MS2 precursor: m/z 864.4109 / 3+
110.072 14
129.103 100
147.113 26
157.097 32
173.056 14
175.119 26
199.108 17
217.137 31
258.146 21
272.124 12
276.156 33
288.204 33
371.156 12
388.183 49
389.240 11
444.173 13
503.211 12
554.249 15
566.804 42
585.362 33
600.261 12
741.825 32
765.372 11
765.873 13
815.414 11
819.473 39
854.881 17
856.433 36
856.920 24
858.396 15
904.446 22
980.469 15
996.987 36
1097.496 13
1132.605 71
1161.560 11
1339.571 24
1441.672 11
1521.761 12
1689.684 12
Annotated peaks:
- a2, 129.103
- y10, 1132.605
- y10²⁺, 566.804
- y7, 819.473
- y20²⁺, 996.987
- y5, 585.362
- y2, 276.156
- b2, 157.097
- y1, 147.113
- y18²⁺, 904.446
- y2-H2O, 258.146
- TP internal, 199.108
- DG internal, 173.056
- immonium H, 110.072
- b3, 272.124
- y15, 1521.761
- y3, 389.240
ID: GVDGNGVGQSQAGSGSTPSEPHPVLEK
P(correct): 0.90
Modifications: none
Chemical formula: C107H171N33O42
Explained intensity: 54%
Protein: YTH domain-containing family protein 2 (YTHDF2, Q9Y5A9)
Organism: Homo sapiens
Precursor neutral mass: 2590.211 Da

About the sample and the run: Material from Homo sapiens was analysed. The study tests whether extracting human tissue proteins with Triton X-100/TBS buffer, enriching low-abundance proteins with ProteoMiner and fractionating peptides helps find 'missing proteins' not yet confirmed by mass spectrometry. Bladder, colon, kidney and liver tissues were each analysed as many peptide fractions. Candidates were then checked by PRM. The sample: material: bladder tissue; method: LC-MS/MS, Q Exactive HF. Peptides were fragmented with HCD.